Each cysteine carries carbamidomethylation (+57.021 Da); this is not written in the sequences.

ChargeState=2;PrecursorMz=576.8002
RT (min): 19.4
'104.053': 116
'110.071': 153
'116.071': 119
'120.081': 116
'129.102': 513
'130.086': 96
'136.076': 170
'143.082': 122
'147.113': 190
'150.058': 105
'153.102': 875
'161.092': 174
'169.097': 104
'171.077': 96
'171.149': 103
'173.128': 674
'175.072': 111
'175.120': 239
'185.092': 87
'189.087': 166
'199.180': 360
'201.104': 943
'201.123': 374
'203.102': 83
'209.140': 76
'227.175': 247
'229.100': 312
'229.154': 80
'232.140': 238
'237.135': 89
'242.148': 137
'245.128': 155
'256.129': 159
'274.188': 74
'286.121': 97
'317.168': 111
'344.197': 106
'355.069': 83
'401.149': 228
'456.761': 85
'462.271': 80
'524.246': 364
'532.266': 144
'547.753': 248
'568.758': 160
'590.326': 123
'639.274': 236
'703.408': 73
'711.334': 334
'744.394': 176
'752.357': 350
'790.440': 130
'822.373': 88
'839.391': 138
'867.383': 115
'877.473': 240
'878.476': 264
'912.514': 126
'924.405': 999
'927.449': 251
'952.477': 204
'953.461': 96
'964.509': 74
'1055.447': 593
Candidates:
* SILQSSMSTAK (very likely, 90%)
PTMs: none | Theoretical neutral mass: 1151.5856 Da | Mass error: +0.2 ppm | Explained intensity: 20% | Cleavages seen: 4 of 10 | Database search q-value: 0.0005
Ions assigned:
mz,ion
147.113,y1+
711.334,y7+
839.391,y8+
952.477,y9+
201.123,b2+
129.102,y1-H2O+
130.086,y1-NH3+
822.373,y8-NH3+
173.128,a2+
104.053,imm. M

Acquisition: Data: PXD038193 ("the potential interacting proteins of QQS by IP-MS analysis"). Sample organism: Arabidopsis thaliana. Recorded for this sample: material: anthers; time: flower stage 12-15; genotype: QQS overexpression (35S:QQS-Flag); extract: anti-FLAG immunoprecipitation. The proteins underwent trypsin digestion. Run on LTQ, fragmented with HCD.